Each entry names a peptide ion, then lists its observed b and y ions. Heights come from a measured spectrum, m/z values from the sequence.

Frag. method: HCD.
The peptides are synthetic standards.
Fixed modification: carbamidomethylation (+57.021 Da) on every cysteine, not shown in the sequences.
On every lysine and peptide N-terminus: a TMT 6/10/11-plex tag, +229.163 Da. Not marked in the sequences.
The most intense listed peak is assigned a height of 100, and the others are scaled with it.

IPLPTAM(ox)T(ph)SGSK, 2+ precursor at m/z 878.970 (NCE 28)
343.254 100 b1
376.276 8 y1
440.307 4 b2
463.308 2 y2
520.329 6 y3
553.391 26 b3
602.778 15 y9^2
607.361 21 y4
707.846 26 y11^2
751.492 4 b5
1006.448 2 y7
1204.548 8 y9
1414.685 20 y11

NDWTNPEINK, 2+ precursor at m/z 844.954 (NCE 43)
344.213 23 b1
376.276 29 y1
459.240 100 b2
490.319 23 y2
603.403 15 y3
645.319 18 b3
732.445 3 y4
746.367 12 b4
829.498 22 y5
860.410 18 b5
943.541 3 y6
957.463 1 b6
1044.589 2 y7
1086.505 5 b7
1230.668 1 y8

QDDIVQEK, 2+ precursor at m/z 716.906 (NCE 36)
358.229 14 b1
376.276 44 y1
473.256 44 b2
505.318 38 y2
588.283 100 b3
633.377 41 y3
701.367 39 b4
732.445 19 y4
800.435 16 b5
845.529 55 y5
928.494 18 b6
960.556 20 y6
1057.536 23 b7
1075.583 20 y7

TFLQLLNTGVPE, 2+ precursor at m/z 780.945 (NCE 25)
245.113 100 y2
344.182 1 y3
719.429 4 b4
832.513 6 b5
945.597 7 b6
1059.640 2 b7
1160.688 2 b8
1217.709 5 b9
1316.778 22 b10

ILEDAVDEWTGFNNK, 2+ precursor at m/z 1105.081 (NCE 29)
343.254 43 b1
376.276 14 y1
456.338 29 b2
585.381 29 b3
604.362 14 y3
700.408 100 b4
771.445 29 b5
808.451 43 y5
870.513 43 b6
909.499 43 y6
985.540 71 b7
1095.578 43 y7
1114.583 43 b8
1224.621 71 y8
1300.662 14 b9
1339.648 43 y9
1401.710 14 b10
1438.716 14 y10
1509.754 57 y11
1624.781 29 y12
1753.823 14 y13
1866.907 14 y14

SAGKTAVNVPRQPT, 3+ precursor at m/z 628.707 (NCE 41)
120.066 6 y1
217.118 30 y2
317.202 17 b1
345.177 2 y3
388.239 7 b2
401.763 9 b4^2
445.261 4 b3
452.287 13 b5^2
487.805 32 b6^2
501.278 3 y4
537.340 26 b7^2
594.361 100 b8^2
598.331 23 y5
643.895 26 b9^2
692.422 8 b10^2
697.399 5 y6
748.941 4 y12^2
770.472 2 b11^2
784.460 3 y13^2
811.442 9 y7
834.501 10 b12^2
910.510 5 y8
981.548 6 y9
1082.595 5 y10
1187.715 4 b8

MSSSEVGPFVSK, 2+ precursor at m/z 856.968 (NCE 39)
361.211 47 b1
376.276 46 y1
448.243 27 b2
463.308 76 y2
535.275 21 b3
562.376 26 y3
622.307 25 b4
709.445 6 y4
751.349 100 b5
806.497 36 y5
850.418 45 b6
863.519 67 y6
907.439 38 b7
962.587 17 y7
1004.492 2 b8
1091.630 5 y8
1151.560 15 b9
1178.662 6 y9
1250.629 9 b10
1265.694 5 y10
1337.661 3 b11
1352.726 10 y11

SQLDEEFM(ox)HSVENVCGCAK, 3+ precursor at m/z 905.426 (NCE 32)
376.276 54 y1
447.313 24 y2
607.344 11 y3
664.365 42 y4
673.372 36 b4
681.813 40 b9^2
725.330 44 b10^2
745.358 28 y11^2
774.864 10 b11^2
802.414 23 b5
824.396 100 y5
839.385 23 b12^2
896.406 40 b13^2
923.464 22 y6
931.457 34 b6
945.941 17 b14^2
1037.507 27 y7
1078.525 25 b7
1166.550 39 y8
1225.561 17 b8
1265.618 23 y9
1352.650 22 y10

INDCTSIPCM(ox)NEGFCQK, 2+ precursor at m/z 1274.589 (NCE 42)
343.254 42 b1
376.276 43 y1
457.297 28 b2
504.334 21 y2
572.324 100 b3
664.365 35 y3
732.355 30 b4
811.433 11 y4
833.402 31 b5
868.455 27 y5
920.435 70 b6
997.497 8 y6
1033.519 18 b7
1111.540 6 y7

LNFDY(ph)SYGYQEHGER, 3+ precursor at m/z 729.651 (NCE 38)
175.119 44 y1
181.095 7 y3^2
249.625 17 y4^2
343.254 20 b1
361.183 44 y3
457.297 32 b2
459.707 10 y7^2
488.218 10 y8^2
498.242 46 y4
604.366 32 b3
627.284 46 y5
719.393 100 b4
755.343 33 y6
918.406 28 y7
962.422 27 b5
975.428 66 y8
1049.454 31 b6
1138.491 13 y9
1225.523 10 y10
1269.539 19 b8

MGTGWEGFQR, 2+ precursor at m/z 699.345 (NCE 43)
175.119 100 y1
303.178 12 y2
361.211 39 b1
418.232 25 b2
450.246 7 y3
507.267 86 y4
519.280 27 b3
576.301 76 b4
636.310 9 y5
762.381 49 b5
822.389 6 y6
879.411 12 y7
891.423 33 b6
948.445 43 b7
980.458 6 y8
1037.480 24 y9
1095.513 5 b8
1223.572 13 b9